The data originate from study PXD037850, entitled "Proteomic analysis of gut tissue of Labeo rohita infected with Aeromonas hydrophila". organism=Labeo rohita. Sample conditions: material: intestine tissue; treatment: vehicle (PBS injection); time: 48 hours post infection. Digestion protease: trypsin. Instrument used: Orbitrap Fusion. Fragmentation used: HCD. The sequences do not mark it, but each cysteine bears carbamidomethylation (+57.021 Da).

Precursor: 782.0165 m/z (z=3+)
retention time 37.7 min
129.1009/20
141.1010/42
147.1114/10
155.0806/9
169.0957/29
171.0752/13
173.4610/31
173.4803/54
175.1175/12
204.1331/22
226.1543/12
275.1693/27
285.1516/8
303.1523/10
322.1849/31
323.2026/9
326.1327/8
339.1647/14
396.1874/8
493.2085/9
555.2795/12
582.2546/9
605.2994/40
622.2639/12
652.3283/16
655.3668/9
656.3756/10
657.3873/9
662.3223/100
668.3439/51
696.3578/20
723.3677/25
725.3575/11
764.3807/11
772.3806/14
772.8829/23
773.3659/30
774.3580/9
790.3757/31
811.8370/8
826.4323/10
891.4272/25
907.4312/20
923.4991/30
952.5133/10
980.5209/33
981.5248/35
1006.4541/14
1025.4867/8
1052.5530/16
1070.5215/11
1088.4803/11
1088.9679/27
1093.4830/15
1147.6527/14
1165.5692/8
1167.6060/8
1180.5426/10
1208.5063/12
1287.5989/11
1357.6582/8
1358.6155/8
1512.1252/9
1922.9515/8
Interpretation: APPKAEEPSNDDSDTQGPGEFR
Assignment confidence: high, 99%
Mods: none
Intensity explained: 35%
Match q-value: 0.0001
Organism: Labeo rohita
What each peak is:
175.12: y1 +R
322.18: y2 +F
605.30: y5 +PGE
303.15: y5^2+
662.32: y6 +G
790.38: y7 +Q
891.43: y8 +T
1006.45: y9 +D
1093.48: y10 +S
1208.51: y11 +D
1088.48: y20^2+
169.10: b2 +AP
723.37: b7
141.10: a2
323.20: int PPK
652.33: int PPKAEE